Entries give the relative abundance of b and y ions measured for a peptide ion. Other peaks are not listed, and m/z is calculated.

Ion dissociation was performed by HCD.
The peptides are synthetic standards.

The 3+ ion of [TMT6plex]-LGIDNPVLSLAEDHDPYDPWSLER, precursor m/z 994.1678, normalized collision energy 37
175.1190: 17.0 <y1>
304.1616: 2.0 <y2>
343.2543: 9.0 <b1>
400.2757: 6.0 <b2>
417.2456: 2.0 <y3>
504.2776: 3.0 <y4>
513.3598: 7.0 <b3>
628.3867: 24.0 <b4>
690.3569: 2.0 <y5>
742.4297: 51.0 <b5>
787.4097: 100.0 <y6>
839.4824: 7.0 <b6>
852.4619: 3.0 <b14²⁺>
902.4366: 3.0 <y7>
909.9754: 12.0 <b15²⁺>
938.5508: 17.0 <b7>
1051.6349: 9.0 <b8>
1065.5000: 2.0 <y8>
1097.5469: 4.0 <b18²⁺>
1138.6670: 5.0 <b9>
1162.5527: 37.0 <y9>
1251.7510: 2.0 <b10>
1277.5797: 4.0 <y10>
1322.7881: 2.0 <b11>
1414.6385: 2.0 <y11>
1566.8577: 3.0 <b13>

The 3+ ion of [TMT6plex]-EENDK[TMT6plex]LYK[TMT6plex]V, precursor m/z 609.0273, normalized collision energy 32
359.2128: 9.0 <b1>
475.3441: 7.0 <y2>
488.2554: 6.0 <b2>
537.7952: 10.0 <b5²⁺>
554.8784: 100.0 <y5²⁺>
594.3373: 17.0 <b6²⁺>
612.3918: 4.0 <y6²⁺>
638.4075: 12.0 <y3>
669.4133: 11.0 <y7²⁺>
675.8689: 8.0 <b7²⁺>
717.3253: 45.0 <b4>
733.9346: 11.0 <y8²⁺>
751.4915: 5.0 <y4>

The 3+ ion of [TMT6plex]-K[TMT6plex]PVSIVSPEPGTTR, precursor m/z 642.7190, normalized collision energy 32
175.1190: 13.0 <y1>
266.1479: 5.0 <y5²⁺>
276.1666: 2.0 <y2>
294.2177: 36.0 <b1²⁺>
342.7441: 4.0 <b2²⁺>
379.1956: 12.0 <y7²⁺>
392.2783: 27.0 <b3²⁺>
422.7116: 6.0 <y8²⁺>
434.2358: 2.0 <y4>
435.7943: 65.0 <b4²⁺>
492.3363: 89.0 <b5²⁺>
531.2885: 100.0 <y5>
541.8705: 92.0 <b6²⁺>
585.3865: 89.0 <b7²⁺>
587.4281: 28.0 <b1>
633.9129: 2.0 <b8²⁺>
660.3311: 6.0 <y6>
670.3644: 3.0 <y13²⁺>
698.4342: 70.0 <b9²⁺>
757.3839: 60.0 <y7>
775.4713: 3.0 <b11²⁺>
783.5493: 3.0 <b3>
825.9952: 1.0 <b12²⁺>
844.4159: 62.0 <y8>
870.5813: 7.0 <b4>
876.5190: 3.0 <b13²⁺>
943.4843: 35.0 <y9>
983.6653: 9.0 <b5>
1056.5684: 8.0 <y10>
1082.7338: 8.0 <b6>
1143.6005: 15.0 <y11>
1169.7659: 9.0 <b7>
1242.6688: 2.0 <y12>
1339.7216: 23.0 <y13>
1395.8612: 2.0 <b9>

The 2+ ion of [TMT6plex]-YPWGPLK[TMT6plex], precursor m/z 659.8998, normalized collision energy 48
376.2757: 100.0 <y1>
393.2336: 77.0 <b1>
489.3598: 13.0 <y2>
490.2863: 10.0 <b2>
586.4125: 44.0 <y3>
643.4340: 73.0 <y4>
676.3656: 4.0 <b3>
733.3871: 5.0 <b4>
829.5134: 15.0 <y5>
926.5661: 13.0 <y6>

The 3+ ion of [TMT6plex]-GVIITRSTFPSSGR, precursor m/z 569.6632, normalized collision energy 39
175.1190: 49.0 <y1>
232.1404: 11.0 <y2>
252.1323: 18.0 <y5²⁺>
287.1917: 10.0 <b1>
319.1725: 7.0 <y3>
325.6665: 2.0 <y6²⁺>
386.2601: 43.0 <b2>
406.2045: 14.0 <y4>
435.2921: 29.0 <b6²⁺>
478.8082: 5.0 <b7²⁺>
497.7569: 6.0 <y9²⁺>
499.3441: 81.0 <b3>
503.2572: 100.0 <y5>
529.3320: 19.0 <b8²⁺>
602.8662: 57.0 <b9²⁺>
604.8228: 8.0 <y11²⁺>
612.4282: 52.0 <b4>
650.3256: 27.0 <y6>
661.3647: 10.0 <y12²⁺>
694.9086: 16.0 <b11²⁺>
710.8990: 4.0 <y13²⁺>
713.4759: 13.0 <b5>
738.4246: 13.0 <b12²⁺>
751.3734: 19.0 <y7>
766.9354: 26.0 <b13²⁺>
838.4053: 35.0 <y8>

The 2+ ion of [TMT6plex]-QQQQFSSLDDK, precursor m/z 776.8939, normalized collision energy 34
147.1128: 43.0 <y1>
262.1397: 100.0 <y2>
358.2288: 30.0 <b1>
377.1667: 49.0 <y3>
486.2874: 34.0 <b2>
490.2508: 17.0 <y4>
577.2828: 19.0 <y5>
614.3459: 39.0 <b3>
664.3148: 18.0 <y6>
742.4045: 61.0 <b4>
811.3832: 11.0 <y7>
889.4730: 35.0 <b5>
976.5049: 27.0 <b6>
1063.5370: 21.0 <b7>
1176.6211: 9.0 <b8>
1291.6479: 21.0 <b9>
1406.6749: 9.0 <b10>

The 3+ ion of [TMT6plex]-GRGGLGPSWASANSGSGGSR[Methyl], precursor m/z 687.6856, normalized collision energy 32
189.1346: 40.0 <y1>
335.7135: 9.0 <b5²⁺>
364.2242: 18.0 <b6²⁺>
368.1726: 5.0 <y8²⁺>
390.2096: 16.0 <y4>
412.7506: 12.0 <b7²⁺>
456.2667: 50.0 <b8²⁺>
477.2416: 17.0 <y5>
534.2631: 48.0 <y6>
549.3063: 70.0 <b9²⁺>
584.8249: 100.0 <b10²⁺>
621.2951: 62.0 <y7>
628.3409: 91.0 <b11²⁺>
663.8594: 38.0 <b12²⁺>
667.8078: 5.0 <y14²⁺>
720.8809: 42.0 <b13²⁺>
727.4412: 7.0 <b6>
735.3380: 82.0 <y8>
764.3969: 8.0 <b14²⁺>
792.9077: 12.0 <b15²⁺>
806.3751: 44.0 <y9>
893.4072: 91.0 <y10>
911.5260: 14.0 <b8>
936.9611: 34.0 <b19²⁺>
964.4443: 52.0 <y11>
1150.5236: 9.0 <y12>
1237.5557: 5.0 <y13>

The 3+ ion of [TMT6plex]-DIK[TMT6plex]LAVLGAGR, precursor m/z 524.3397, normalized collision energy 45
175.1190: 51.0 <y1>
232.1404: 8.0 <y2>
303.1775: 7.0 <y3>
345.1971: 68.0 <b1>
360.1990: 23.0 <y4>
408.2732: 38.0 <b3²⁺>
458.2812: 16.0 <b2>
464.8152: 43.0 <b4²⁺>
473.2831: 26.0 <y5>
500.3338: 100.0 <b5²⁺>
549.8680: 50.0 <b6²⁺>
557.3689: 10.0 <y9²⁺>
572.3515: 19.0 <y6>
606.4100: 13.0 <b7²⁺>
613.9109: 26.0 <y10²⁺>
634.9208: 17.0 <b8²⁺>
643.3886: 29.0 <y7>
670.4393: 2.0 <b9²⁺>
698.9500: 8.0 <b10²⁺>
756.4727: 24.0 <y8>
815.5391: 5.0 <b3>
928.6232: 2.0 <b4>
999.6603: 4.0 <b5>
1098.7288: 1.0 <b6>
1113.7306: 3.0 <y9>

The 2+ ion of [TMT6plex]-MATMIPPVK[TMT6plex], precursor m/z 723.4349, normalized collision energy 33
335.2285: 3.0 <y4²⁺>
361.2107: 13.0 <b1>
376.2757: 15.0 <y1>
432.2478: 10.0 <b2>
475.3441: 2.0 <y2>
533.2955: 13.0 <b3>
572.3969: 11.0 <y3>
664.3360: 39.0 <b4>
669.4497: 100.0 <y4>
777.4200: 44.0 <b5>
782.5338: 6.0 <y5>
913.5742: 2.0 <y6>
1014.6219: 2.0 <y7>
1085.6591: 2.0 <y8>